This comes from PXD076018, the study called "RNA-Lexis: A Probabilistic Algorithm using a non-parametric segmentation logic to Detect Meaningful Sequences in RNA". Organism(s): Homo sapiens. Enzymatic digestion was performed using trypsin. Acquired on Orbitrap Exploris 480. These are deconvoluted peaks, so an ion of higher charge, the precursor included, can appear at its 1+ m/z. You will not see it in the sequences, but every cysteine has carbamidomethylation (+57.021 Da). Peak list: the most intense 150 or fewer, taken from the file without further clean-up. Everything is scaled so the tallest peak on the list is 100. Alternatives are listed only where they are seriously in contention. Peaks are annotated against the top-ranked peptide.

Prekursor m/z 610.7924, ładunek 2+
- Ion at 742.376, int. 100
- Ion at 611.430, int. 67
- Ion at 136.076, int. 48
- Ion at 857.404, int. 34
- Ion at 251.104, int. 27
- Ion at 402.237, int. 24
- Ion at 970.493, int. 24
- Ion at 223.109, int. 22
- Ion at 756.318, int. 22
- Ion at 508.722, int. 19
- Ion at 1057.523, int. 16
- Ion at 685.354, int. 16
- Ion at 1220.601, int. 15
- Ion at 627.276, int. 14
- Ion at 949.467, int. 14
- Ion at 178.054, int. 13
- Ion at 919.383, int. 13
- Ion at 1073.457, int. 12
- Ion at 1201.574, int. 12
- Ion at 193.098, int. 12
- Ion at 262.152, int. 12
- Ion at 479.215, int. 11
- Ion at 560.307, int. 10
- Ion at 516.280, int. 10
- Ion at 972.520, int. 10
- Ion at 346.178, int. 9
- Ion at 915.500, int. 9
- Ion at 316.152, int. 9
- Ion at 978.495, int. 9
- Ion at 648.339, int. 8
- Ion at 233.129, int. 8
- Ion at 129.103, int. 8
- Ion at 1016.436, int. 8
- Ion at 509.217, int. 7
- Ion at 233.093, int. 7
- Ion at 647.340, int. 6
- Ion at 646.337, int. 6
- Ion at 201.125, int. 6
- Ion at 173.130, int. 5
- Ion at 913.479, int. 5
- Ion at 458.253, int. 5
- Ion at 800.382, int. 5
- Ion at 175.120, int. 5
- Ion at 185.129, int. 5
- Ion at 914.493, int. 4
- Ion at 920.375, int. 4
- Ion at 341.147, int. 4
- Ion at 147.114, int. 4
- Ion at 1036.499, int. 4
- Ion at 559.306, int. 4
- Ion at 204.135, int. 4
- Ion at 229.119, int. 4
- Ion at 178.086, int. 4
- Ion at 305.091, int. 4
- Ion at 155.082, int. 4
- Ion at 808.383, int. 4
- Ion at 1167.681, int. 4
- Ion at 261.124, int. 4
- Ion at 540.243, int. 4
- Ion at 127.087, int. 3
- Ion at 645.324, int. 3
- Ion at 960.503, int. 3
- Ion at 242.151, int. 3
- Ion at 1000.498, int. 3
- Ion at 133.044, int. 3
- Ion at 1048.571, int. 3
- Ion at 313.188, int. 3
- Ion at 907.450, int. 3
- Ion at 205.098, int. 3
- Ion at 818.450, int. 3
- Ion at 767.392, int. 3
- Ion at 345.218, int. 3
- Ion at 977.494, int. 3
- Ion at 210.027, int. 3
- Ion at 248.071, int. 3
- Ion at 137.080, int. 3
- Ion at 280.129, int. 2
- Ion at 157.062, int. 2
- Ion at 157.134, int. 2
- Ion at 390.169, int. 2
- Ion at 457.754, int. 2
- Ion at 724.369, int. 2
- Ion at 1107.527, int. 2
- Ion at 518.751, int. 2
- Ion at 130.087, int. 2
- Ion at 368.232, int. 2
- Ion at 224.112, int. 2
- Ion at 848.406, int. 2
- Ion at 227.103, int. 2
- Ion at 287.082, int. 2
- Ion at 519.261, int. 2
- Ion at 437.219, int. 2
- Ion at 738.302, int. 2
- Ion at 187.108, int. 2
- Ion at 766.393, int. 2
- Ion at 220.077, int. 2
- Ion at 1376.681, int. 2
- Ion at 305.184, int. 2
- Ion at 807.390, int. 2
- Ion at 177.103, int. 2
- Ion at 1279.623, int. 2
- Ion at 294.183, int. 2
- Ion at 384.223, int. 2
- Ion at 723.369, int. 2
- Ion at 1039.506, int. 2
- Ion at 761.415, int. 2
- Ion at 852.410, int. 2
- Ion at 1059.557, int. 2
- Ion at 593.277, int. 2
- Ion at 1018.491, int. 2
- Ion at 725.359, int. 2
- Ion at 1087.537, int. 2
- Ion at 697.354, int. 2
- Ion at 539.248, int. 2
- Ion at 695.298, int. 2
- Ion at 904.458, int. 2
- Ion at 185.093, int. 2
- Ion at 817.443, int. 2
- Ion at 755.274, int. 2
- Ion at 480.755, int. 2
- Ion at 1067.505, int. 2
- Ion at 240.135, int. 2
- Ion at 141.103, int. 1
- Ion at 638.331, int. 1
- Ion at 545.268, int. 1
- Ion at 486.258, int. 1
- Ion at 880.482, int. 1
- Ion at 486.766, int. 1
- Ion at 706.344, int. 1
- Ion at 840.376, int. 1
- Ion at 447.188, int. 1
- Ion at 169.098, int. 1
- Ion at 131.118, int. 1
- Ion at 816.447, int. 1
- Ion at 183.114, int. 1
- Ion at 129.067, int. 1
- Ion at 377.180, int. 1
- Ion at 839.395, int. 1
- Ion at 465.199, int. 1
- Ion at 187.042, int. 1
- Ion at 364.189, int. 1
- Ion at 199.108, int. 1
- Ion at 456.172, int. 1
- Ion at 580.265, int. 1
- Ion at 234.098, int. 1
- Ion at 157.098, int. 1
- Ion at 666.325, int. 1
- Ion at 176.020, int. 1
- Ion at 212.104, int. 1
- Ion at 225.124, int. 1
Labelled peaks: nothing assigned
Best hit: unknown
Observed mass: 1219.570 Da